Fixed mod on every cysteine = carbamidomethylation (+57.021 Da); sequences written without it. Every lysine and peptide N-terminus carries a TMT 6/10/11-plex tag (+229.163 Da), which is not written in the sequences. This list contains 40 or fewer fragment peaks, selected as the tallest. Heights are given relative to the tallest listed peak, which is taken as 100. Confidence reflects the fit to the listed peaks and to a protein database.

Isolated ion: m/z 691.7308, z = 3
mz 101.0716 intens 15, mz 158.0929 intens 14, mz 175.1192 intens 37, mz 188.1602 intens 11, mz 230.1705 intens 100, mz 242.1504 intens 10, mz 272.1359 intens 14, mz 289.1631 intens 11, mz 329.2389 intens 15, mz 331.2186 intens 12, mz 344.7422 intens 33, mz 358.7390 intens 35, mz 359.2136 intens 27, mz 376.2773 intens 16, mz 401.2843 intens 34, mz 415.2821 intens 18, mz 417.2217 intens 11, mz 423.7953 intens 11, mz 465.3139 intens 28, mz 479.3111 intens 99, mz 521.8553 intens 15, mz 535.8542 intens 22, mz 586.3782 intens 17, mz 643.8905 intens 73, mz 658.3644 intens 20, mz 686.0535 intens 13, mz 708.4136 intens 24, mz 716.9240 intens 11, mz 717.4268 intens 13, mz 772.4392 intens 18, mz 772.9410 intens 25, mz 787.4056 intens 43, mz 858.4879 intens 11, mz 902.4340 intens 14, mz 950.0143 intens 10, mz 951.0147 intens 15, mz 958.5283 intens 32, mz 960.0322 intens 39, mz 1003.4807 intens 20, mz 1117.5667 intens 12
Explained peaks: 175.1192 = y1, 289.1631 = y2, 417.2217 = y3, 658.3644 = y5, 787.4056 = y6, 902.4340 = y7, 1003.4807 = y8, 359.2136 = b1, 358.7390 = b2++, 415.2821 = b3++, 479.3111 = b4++, 535.8542 = b5++, 586.3782 = b6++, 643.8905 = b7++, 708.4136 = b8++, 772.4392 = b9++, 158.0929 = y1-NH3, 272.1359 = y2-NH3, 331.2186 = a1, 686.0535 = precursor-NH3+++, 242.1504 = internal LQ, 101.0716 = Q immonium, 230.1705 = cleaved tag, 772.9410 = b9++ isotope
Candidates, best first:
- EKLQLTDEQLQNR, 99%
PTMs: only the fixed ones
Precursor error: +3.6 ppm
Bond coverage: 12 of 12
Taxon: Mus musculus
Observed mass: 2072.171 Da
Residues whose order the peaks leave open: none

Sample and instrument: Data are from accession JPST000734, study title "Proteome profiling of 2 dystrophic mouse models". This sample is of Mus musculus origin. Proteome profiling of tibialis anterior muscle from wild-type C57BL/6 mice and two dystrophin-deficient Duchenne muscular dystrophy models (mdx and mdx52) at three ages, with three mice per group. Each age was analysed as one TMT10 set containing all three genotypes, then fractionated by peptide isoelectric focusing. Recorded for this sample: strain: C57BL/6 background; material: tibialis anterior muscle; health: mixed: healthy and Duchenne muscular dystrophy models; time: 80 weeks of age; multiplexed genotypes: wild type, mdx, mdx52 (3 mice each); fraction: IEF fraction 54. Protein digestion was performed with trypsin. Measured on Q Exactive (HCD).